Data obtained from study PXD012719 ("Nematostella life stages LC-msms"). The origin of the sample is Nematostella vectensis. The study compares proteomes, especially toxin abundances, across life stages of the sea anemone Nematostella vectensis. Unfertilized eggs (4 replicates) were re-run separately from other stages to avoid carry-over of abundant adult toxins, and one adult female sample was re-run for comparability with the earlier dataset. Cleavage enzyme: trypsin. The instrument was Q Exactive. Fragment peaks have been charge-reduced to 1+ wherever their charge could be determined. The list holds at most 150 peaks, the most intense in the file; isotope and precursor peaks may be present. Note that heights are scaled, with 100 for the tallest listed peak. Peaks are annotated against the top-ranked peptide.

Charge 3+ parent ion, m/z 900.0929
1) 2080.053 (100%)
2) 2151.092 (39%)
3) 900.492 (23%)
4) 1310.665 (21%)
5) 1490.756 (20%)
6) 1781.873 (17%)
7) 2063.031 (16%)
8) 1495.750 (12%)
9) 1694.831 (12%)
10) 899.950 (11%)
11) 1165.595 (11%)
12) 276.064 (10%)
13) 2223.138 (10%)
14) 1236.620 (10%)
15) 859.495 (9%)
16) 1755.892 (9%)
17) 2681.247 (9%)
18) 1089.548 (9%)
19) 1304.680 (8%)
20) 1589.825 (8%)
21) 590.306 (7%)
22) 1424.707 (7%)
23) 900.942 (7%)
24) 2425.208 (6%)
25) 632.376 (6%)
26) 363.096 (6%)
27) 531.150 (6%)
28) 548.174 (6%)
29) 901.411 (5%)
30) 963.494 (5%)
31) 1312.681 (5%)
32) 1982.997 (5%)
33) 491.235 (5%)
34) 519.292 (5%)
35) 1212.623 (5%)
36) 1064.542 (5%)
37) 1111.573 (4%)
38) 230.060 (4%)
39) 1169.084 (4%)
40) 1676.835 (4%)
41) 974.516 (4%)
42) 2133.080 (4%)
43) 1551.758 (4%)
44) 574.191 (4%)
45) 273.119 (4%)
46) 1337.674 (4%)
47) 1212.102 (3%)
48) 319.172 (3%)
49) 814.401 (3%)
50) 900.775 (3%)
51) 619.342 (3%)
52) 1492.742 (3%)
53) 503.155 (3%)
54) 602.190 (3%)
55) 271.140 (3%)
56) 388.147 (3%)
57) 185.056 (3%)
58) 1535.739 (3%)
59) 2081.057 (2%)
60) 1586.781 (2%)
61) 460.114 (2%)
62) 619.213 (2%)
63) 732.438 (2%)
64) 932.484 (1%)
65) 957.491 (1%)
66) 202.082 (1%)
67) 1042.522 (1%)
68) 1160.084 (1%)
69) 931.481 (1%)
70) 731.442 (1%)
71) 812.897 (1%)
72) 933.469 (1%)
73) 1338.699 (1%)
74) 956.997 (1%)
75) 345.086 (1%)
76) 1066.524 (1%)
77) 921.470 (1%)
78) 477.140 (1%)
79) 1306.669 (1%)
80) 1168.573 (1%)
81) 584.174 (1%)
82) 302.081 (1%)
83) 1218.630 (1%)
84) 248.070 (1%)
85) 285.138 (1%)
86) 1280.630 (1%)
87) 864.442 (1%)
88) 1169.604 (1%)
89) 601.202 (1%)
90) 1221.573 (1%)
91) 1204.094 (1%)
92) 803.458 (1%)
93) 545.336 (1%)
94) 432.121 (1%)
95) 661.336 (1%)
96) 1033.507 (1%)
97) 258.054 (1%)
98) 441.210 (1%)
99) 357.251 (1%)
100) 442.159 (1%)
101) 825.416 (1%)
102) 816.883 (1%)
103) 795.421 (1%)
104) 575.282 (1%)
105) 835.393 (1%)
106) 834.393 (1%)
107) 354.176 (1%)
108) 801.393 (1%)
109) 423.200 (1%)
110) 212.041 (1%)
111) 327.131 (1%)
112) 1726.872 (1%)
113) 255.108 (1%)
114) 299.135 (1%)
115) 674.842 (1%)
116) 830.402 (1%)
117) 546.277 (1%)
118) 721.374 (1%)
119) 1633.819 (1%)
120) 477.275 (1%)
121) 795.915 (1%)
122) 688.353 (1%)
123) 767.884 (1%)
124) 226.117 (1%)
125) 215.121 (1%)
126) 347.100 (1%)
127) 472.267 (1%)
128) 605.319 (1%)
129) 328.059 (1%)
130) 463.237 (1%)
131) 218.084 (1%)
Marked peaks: 319.172 y3, 519.292 y5, 632.376 y6, 731.442 y7, 859.495 y8, 974.516 y9, 1089.548 y10, 1304.680 y12, 1490.756 y13, 1589.825 y14, 795.421 y14^2, 1726.872 y15, 1982.997 y18, 2080.053 y19, 2151.092 y20, 1111.573 y21^2, 1168.573 y22^2, 1212.102 y23^2, 276.064 b2, 363.096 b3, 477.140 b4, 548.174 b5, 619.213 b6, 2063.031 y19-NH3, 2133.080 y20-H2O, 1160.084 y22-NH3^2, 258.054 b2-H2O, 345.086 b3-H2O, 460.114 b4-NH3, 531.150 b5-NH3, 601.202 b6-H2O, 602.190 b6-NH3, 248.070 a2, 202.082 SN internal, 255.108 SNA-H2O internal, 273.119 SNA internal, 354.176 NAAP internal, 388.147 DSNA internal, 491.235 PAANH internal, 590.306 PAANHV internal, 795.915 y14^2 13C, 2081.057 y19 13C
Peptide candidates:
- C[Carbamidomethyl]DSNAAPAANHVWSKDDQVLSISGR (secure, 99%)
PTMs: carbamidomethylation on C1
Elemental formula: C112H176N36O40S
Theoretical neutral mass: 2697.2565 Da
Bonds covered: 17 of 24
Taxon: Nematostella vectensis
Neutral mass: 2697.257 Da
Order not fixed by the main ion series: C1-D2, A8-N10, S14-K15, S21-I22, S23-R25